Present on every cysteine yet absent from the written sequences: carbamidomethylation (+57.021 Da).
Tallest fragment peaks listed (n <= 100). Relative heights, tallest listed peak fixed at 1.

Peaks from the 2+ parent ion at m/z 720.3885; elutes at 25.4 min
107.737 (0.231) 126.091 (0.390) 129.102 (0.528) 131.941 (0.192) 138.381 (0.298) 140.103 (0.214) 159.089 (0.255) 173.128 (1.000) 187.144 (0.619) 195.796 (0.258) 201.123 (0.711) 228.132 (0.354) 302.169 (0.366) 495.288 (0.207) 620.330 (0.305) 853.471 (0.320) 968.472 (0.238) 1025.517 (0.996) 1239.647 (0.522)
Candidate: TVTLGDGTTVGYKK
Probability: 90%
Elemental formula: C63H106N16O22 | Calculated mass: 1438.7668 Da | Precursor error: -3.0 ppm | Explained intensity: 62% | Bond coverage: 5 of 13 | Taxon: Aspergillus brasiliensis | Neutral mass: 1438.762 Da
Peak assignments: 173.128: a2 | 1025.517: y10 | 201.123: b2 | 129.102: y1-H2O | 1239.647: y12 | 302.169: b3 | 853.471: y8 | 620.330: y12++ | 495.288: y4

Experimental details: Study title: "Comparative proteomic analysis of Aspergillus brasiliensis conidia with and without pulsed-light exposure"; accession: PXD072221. Organism: Aspergillus brasiliensis CBS 101740. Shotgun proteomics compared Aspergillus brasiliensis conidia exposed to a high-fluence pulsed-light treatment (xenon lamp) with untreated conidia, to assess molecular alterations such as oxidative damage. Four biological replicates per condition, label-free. Sample details: strain: CBS 101740; material: conidia; treatment: pulsed light; dose: 1.24 J/cm2. Digestion protease: trypsin. Acquired on Q Exactive HF.